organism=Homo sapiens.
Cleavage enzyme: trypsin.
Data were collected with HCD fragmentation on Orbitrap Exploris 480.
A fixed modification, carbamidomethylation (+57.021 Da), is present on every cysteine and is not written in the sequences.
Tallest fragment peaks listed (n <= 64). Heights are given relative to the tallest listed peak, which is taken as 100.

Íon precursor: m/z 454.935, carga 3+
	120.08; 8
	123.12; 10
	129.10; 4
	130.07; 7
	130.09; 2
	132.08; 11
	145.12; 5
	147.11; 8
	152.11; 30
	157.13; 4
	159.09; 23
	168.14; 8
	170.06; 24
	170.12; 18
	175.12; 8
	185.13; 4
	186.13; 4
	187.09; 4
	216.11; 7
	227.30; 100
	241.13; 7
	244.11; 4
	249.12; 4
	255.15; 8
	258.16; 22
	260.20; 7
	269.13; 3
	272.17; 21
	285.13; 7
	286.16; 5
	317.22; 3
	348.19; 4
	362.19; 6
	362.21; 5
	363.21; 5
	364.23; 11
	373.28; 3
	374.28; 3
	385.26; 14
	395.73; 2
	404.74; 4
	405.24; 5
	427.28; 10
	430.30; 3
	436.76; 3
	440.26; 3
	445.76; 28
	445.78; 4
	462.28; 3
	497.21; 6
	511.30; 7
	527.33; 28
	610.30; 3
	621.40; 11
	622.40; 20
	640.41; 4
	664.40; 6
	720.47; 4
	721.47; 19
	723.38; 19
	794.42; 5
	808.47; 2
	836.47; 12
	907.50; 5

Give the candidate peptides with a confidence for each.
LLHFPDLAALPR
Confidence in the match: secure, 99%

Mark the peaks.
120.08 → imm(F)
175.12 → y1
255.15 → y2-NH3
272.17 → y2
362.19 → b6²⁺
364.23 → b3
385.26 → y3
497.21 → int. HFPD
511.30 → b4
527.33 → y5
640.41 → y6
723.38 → b6
808.47 → a7
836.47 → b7
907.50 → b8

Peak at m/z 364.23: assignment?
You are looking at b3 at m/z 364.23, which corresponds to the first 3 residues (LLH), charge 1+.

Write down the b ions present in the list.
b3, b4, b6, b7 and b8.